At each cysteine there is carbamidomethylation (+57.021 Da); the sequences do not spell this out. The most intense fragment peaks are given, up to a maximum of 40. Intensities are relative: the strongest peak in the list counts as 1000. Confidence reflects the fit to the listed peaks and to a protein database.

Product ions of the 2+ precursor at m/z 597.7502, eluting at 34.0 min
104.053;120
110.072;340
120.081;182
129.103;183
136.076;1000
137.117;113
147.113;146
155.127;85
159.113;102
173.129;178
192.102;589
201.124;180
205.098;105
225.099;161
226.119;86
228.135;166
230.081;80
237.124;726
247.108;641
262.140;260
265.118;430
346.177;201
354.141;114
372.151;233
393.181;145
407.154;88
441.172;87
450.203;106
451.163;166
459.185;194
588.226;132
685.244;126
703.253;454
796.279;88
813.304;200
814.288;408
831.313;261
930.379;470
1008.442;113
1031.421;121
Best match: YTVQDESHSE (firm)
Chemical formula: C49H71N13O22 | Matched intensity: 72% | Taxon: Homo sapiens | Observed mass: 1193.486 Da | Order not fixed by the main ion series: H8-E10
Explained peaks: 110.07 = immonium H, 136.08 = immonium Y, 173.13 = TV-28 internal, 201.12 = TV internal, 225.10 = SH internal, 228.14 = VQ internal, 237.12 = a2, 247.11 = b2-18, 265.12 = b2, 346.18 = b3-18, 354.14 = y3-18, 372.15 = y3, 407.15 = y7-18(2+), 441.17 = y4-18, 459.19 = y4, 588.23 = y5, 685.24 = y6-18, 703.25 = y6, 813.30 = y7-18, 814.29 = y7-17, 831.31 = y7, 930.38 = y8, 1031.42 = y9

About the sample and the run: Taxonomy: Homo sapiens. The sample: material: formalin-fixed paraffin-embedded tumor tissue; clinical group: diffuse large B-cell lymphoma; mixed: patient tumor and super-SILAC cell line standard; extract: tryptic peptides, strong anion exchange fractionation. The fragmentation method was HCD.